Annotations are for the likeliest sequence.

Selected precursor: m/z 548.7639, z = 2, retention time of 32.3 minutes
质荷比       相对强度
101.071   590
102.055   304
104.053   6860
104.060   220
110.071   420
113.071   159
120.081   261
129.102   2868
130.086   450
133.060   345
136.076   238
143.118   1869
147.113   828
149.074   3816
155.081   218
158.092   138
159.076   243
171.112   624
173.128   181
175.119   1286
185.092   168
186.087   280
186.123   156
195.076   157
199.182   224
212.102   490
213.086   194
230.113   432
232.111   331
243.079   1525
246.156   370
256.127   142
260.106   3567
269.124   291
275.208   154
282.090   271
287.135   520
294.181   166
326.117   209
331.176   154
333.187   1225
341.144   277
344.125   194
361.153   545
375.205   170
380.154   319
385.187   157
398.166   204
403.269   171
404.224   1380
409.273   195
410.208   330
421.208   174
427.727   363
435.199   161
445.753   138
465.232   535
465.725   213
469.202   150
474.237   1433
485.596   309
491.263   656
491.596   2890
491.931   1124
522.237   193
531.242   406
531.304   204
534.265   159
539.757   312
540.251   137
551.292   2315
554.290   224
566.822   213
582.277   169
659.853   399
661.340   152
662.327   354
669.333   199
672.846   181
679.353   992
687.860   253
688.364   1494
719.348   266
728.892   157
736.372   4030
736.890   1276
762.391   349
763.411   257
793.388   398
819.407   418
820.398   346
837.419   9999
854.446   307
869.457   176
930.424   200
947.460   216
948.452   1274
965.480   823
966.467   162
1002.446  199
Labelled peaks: 175.119 y_1, 246.156 y_2, 333.187 y_3, 404.224 y_4, 551.292 y_5, 679.353 y_6, 736.372 y_7, 837.419 y_8, 965.480 y_9, 260.106 b_2, 361.153 b_3, 158.092 y_1-17, 534.265 y_5-17, 661.340 y_6-18, 662.327 y_6-17, 331.176 y_6-18^2+, 719.348 y_7-17, 819.407 y_8-18, 820.398 y_8-17, 410.208 y_8-18^2+, 947.460 y_9-18, 948.452 y_9-17, 474.237 y_9-18^2+, 243.079 b_2-17, 344.125 b_3-17, 232.111 a_2, 539.757 precursor-18^2+, 540.251 precursor-17^2+, 159.076 int TG, 186.087 int GQ, 212.102 int QT-18, 230.113 int QT, 269.124 int QTG-18, 287.135 int QTG, 101.071 imm. Q, 104.053 imm. M, 120.081 imm. F
Suggested sequence: MQTGQFASAR
P(correct): 0.99
Other contenders: none
Mods: none; Explained intensity: 60%; Species: Marchantia polymorpha; Observed mass: 1095.513 Da; Residues whose order the peaks leave open: none

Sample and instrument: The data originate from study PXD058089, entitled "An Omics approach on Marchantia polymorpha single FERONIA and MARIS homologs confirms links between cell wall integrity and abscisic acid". The sample was taken from Marchantia polymorpha. Recorded for this sample: run type: fraction series; material: thallus with rhizoids; pooled conditions: Tak-1, Tak-2, Mpfer-1, Mpmri-1; extract: strong cation exchange fractionation; fraction: SCX fraction 8. Peptides were produced with trypsin as the protease. Acquisition: HCD on Q Exactive Plus.